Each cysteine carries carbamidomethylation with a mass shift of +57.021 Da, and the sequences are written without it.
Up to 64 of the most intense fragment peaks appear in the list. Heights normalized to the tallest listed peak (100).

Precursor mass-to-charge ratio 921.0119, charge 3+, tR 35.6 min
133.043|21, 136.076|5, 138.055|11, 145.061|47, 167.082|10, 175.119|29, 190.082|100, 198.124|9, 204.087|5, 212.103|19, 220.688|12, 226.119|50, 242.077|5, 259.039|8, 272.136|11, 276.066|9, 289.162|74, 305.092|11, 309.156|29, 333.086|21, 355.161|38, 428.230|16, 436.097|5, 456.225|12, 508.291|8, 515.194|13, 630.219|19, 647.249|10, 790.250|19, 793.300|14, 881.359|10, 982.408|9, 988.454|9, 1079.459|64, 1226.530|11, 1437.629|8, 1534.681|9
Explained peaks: y2 +RN (289.162), b2 +DC (276.066), b5 +PQE (630.219), b6 +C (790.250), y2-NH3 (272.136), C(cam) immonium (133.043), Y immonium (136.076)
Best hit: DCPQECDCPPNFPTAMYCDNRN 35%; or something else 65%

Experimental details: Sample organism: Equus caballus. Sample conditions: material: synovial fluid; health: healthy; collection: post mortem, abattoir; extract: ProteoMiner low-abundance protein enrichment, on-bead tryptic digest. Protein cleavage by trypsin. These spectra were measured on Q Exactive.